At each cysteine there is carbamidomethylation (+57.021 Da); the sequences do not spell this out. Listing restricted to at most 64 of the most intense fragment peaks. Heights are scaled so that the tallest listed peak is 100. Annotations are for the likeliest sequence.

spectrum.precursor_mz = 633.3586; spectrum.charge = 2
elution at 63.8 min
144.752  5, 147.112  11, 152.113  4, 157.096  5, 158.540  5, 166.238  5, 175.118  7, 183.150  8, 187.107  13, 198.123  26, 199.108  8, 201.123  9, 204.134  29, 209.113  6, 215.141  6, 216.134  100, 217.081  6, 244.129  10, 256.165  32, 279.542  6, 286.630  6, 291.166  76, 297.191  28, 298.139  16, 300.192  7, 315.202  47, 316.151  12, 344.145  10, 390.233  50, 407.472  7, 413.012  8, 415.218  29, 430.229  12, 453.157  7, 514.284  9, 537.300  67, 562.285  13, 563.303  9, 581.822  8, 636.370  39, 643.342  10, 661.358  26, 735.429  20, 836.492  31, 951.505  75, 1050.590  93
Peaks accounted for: 147.112 [y1], 187.107 [y2-NH3], 198.123 [b2-H2O], 199.108 [b2-NH3], 201.123 [internal-TV], 204.134 [y2], 216.134 [b2], 217.081 [internal-DT], 244.129 [internal-VSG], 291.166 [y3], 297.191 [b3-H2O], 298.139 [internal-VDT-H2O], 300.192 [internal-TVV], 315.202 [b3], 316.151 [internal-VDT], 390.233 [y4], 415.218 [internal-VDTV], 430.229 [b4], 537.300 [y5], 636.370 [y6], 735.429 [y7], 836.492 [y8], 951.505 [y9], 1050.590 [y10]
Putative peptide: SKVDTVVFVSGK - 99%
Modifications: none
Elemental formula: C57H96N14O18
Theoretical neutral mass: 1264.7027 Da
Matched intensity: 80%
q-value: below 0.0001
Order not fixed by the main ion series: S1-K2

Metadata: Conditions of this sample: organism: Bdellovibrio bacteriovorus; material: cells; extract: whole cell extract; method: Q Exactive, HCD, 120 min gradient. Proteins were digested with trypsin. The data were collected using HCD fragmentation.